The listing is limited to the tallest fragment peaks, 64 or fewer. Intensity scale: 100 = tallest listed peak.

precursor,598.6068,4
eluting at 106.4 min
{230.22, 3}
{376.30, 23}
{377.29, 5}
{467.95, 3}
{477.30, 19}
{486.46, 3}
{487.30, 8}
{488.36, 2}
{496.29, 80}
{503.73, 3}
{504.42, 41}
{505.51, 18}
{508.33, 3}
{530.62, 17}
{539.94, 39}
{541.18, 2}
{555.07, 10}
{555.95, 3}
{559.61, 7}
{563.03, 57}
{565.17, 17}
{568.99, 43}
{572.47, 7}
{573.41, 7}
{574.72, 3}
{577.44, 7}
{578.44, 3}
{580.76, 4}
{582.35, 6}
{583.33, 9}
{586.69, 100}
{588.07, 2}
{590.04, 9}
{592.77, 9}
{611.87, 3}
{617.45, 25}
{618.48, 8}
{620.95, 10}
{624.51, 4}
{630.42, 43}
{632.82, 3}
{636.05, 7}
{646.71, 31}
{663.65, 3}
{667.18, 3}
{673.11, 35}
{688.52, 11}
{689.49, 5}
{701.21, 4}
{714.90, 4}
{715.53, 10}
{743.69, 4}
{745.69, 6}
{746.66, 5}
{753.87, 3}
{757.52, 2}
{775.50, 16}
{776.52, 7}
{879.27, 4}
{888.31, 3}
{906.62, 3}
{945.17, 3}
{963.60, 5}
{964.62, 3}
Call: (+229.16)-K(+229.16)TEVVIYHGMSALQK(+229.16)
Confidence in the match: very strong, 99%
Modified residues: a TMT 6/10/11-plex tag on the N-terminus, a TMT 6/10/11-plex tag on K1 and a TMT 6/10/11-plex tag on K15; Formula: C100[13C]12H186N23[15N]3O28S; Intensity explained: 56%; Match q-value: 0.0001; Protein's organism: Homo sapiens
Marked peaks: y1 (376.30), y1 13C (377.29), b8^3+ (477.30), b9^3+ (496.29), y2 (504.42), y2 13C (505.51), b5^2+ (508.33), b10^3+ (539.94), b6^2+ (565.17), y13^3+ or b11^3+ (568.99), y3 (617.45), y3 13C (618.48), b13^3+ (630.42), b7^2+ (646.71), b14^3+ (673.11), y4 or b2 (688.52), y5-18 (757.52), y5 (775.50), y5 13C (776.52), y6 (906.62), y7 (963.60), y7 13C (964.62)

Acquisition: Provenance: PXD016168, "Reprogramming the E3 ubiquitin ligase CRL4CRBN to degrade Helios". Taxonomy: Homo sapiens. Conditions of this sample: run type: fraction series; strain: Jurkat; material: cells; health: T-cell acute lymphoblastic leukemia cell line; time: 4 hours; tmt channels: vehicle (DMSO) x3, ALV1 1 µM, ALV2 1 µM; fraction: 21. Digestion protease: trypsin. Instrument and fragmentation method: Orbitrap Fusion Lumos, CID. Fragment masses are of low resolution, good to about 0.5 m/z.